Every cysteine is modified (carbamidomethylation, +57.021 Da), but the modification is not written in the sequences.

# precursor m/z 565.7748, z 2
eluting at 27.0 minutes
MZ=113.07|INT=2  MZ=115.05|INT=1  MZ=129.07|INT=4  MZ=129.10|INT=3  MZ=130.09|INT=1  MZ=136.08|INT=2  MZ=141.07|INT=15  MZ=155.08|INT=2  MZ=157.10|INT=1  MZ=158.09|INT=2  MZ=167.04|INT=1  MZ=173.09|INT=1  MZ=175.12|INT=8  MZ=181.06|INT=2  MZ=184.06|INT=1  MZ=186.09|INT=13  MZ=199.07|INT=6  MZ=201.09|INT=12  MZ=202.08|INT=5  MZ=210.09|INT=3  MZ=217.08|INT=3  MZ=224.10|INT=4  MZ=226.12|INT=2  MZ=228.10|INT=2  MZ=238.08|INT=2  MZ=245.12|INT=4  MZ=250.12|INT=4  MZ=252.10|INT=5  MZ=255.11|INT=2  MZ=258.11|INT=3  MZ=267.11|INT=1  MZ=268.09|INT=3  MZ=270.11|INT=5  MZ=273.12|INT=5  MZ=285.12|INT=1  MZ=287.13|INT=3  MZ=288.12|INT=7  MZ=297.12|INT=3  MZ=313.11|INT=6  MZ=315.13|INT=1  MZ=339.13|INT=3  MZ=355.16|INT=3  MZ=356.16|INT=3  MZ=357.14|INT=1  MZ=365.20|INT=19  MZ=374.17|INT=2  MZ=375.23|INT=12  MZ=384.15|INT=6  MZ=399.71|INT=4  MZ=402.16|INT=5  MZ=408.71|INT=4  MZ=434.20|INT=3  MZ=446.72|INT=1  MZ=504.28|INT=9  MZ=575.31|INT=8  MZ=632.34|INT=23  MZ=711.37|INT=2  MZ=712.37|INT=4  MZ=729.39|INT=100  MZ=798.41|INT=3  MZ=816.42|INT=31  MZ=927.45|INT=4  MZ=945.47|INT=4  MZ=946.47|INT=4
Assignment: GGAESPGAESLR
Confidence in the match: near certain, 99%
Elemental formula: C45H75N15O19; Monoisotopic mass: 1129.5364 Da; Mass error: -1.2 ppm; From protein: Transmembrane protein 79 (TMEM79, Q9BSE2); Location: 37-48; Taxon: Homo sapiens; Measured neutral mass: 1129.535 Da; Residues the ladder does not order: S10-L11
Fragment matches:
115.05 b2
129.07 internal-GA
155.08 internal-PG
158.09 a3
173.09 internal-AE-CO
175.12 y1
186.09 b3
199.07 internal-ES-H2O
201.09 internal-AE
217.08 internal-ES
226.12 internal-PGA
258.11 internal-GAE
270.11 internal-AES-H2O
287.13 a4
288.12 internal-AES
297.12 b4-H2O
315.13 b4
355.16 internal-PGAE
365.20 y7++
374.17 a5
375.23 y3
384.15 b5-H2O
399.71 y8-H2O++
402.16 b5
408.71 y8++
504.28 y4
575.31 y5
632.34 y6
711.37 y7-H2O
712.37 y7-NH3
729.39 y7
798.41 y8-H2O
816.42 y8
927.45 y9-H2O
945.47 y9

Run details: The material is from Homo sapiens. MS2 fragmentation method: HCD.